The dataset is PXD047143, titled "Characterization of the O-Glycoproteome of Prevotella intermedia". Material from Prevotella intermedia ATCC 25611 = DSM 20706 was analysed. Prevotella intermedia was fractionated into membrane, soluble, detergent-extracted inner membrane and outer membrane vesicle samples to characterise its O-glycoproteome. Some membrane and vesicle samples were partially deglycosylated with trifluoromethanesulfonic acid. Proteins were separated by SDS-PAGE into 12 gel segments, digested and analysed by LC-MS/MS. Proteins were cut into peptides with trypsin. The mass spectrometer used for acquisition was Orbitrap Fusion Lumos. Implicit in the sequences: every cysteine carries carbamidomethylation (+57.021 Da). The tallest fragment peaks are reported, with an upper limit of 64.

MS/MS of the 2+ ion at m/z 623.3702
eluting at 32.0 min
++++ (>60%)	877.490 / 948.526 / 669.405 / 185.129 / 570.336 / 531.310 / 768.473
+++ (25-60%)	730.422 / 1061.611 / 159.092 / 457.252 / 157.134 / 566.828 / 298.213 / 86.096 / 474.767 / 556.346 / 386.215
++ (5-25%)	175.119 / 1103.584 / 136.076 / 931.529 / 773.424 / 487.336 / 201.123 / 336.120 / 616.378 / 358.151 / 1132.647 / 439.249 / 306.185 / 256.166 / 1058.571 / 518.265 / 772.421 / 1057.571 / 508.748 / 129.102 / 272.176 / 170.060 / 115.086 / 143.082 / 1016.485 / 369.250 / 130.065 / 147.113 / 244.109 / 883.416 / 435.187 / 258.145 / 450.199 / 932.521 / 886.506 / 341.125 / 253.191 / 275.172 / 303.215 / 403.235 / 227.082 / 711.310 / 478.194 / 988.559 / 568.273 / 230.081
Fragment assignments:
* 877.490 = y7
* 948.526 = y8
* 185.129 = b2
* 531.310 = y9^2
* 730.422 = y6
* 1061.611 = y9
* 157.134 = a2
* 566.828 = y10^2
* 298.213 = b3
* 86.096 = immonium L/I
* 474.767 = y8^2
* 175.119 = y1
* 487.336 = y4
* 616.378 = y5
* 1132.647 = y10
* 439.249 = y7^2
* 256.166 = internal-ALA
* 369.250 = b4
* 303.215 = y2
* 403.235 = internal-ALAF
Proposed sequence: IALAFNEAIKR
Confidence in the match: 0.99
Lower-ranked matches: none found
Theoretical neutral mass: 1244.7241 Da
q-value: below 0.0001
Species: Prevotella intermedia
Observed mass: 1244.726 Da
Order taken from the database: A8-I9